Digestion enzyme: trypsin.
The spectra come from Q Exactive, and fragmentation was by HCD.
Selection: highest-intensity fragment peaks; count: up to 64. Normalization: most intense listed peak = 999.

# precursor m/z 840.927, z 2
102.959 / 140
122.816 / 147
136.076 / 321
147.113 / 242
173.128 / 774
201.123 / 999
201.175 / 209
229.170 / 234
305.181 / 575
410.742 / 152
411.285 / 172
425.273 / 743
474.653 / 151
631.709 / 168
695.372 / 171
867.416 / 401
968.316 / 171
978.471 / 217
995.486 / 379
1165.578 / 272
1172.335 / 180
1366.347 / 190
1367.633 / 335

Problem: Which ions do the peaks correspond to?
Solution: immonium Y = 136.08, y1 = 147.11, a2 = 173.13, b2 = 201.12, y3 = 305.18, y6 = 695.37, y8 = 867.42, y9 = 995.49, y11 = 1165.58, y13 = 1367.63

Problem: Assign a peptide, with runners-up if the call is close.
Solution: SLLDSGLQDGNYISAK
ID confidence: very strong, 99%

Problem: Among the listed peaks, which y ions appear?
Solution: y1, y3, y6, y8, y9, y11 and y13.